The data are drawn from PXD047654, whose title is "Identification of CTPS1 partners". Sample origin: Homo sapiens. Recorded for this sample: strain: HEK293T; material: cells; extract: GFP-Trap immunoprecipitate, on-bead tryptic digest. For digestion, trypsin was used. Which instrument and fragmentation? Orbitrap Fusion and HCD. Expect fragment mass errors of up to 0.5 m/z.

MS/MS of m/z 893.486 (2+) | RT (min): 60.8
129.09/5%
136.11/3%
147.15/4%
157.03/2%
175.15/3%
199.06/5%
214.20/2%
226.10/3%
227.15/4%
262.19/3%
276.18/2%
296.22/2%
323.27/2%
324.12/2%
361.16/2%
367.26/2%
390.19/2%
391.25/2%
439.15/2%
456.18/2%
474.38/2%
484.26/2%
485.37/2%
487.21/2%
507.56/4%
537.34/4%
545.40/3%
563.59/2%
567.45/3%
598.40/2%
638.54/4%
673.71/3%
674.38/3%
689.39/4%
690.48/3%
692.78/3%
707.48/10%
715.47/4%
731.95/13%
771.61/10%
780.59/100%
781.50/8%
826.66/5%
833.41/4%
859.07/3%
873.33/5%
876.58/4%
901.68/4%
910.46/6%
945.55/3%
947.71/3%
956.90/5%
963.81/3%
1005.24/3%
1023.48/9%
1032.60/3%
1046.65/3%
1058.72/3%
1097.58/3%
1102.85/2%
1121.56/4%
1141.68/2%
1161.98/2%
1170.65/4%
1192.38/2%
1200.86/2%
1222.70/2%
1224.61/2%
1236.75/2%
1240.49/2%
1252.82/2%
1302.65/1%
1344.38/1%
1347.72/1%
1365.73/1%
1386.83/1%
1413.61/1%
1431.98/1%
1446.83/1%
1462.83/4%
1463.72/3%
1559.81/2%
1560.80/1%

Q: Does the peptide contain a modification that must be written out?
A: Negative.

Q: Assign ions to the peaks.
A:
- 129.09: y1-H2O
- 147.15: y1
- 227.15: b2
- 262.19: y2
- 296.22: a3
- 390.19: y3
- 537.34: y4
- 731.95: y12^2
- 771.61: y13-H2O^2
- 780.59: y13^2
- 876.58: b8-H2O
- 1023.48: b9
- 1121.56: y9
- 1347.72: y11-H2O
- 1462.83: y12
- 1463.72: y12+i
- 1559.81: y13
- 1560.80: y13+i

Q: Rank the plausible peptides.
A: LLPPEDTQELIFKDK
Chance of being right: 99%

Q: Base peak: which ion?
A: The ion observed at m/z 780.59 is y13^2. It represents the last 13 residues (PPEDTQELIFKDK), charge 2+.

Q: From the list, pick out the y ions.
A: y1, y2, y3, y4, y9, y12 and y13.

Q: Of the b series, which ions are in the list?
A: b2 and b9.

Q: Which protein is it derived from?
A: Nucleolar pre-ribosomal-associated protein 1 (URB1, O60287), residues 1615 to 1629.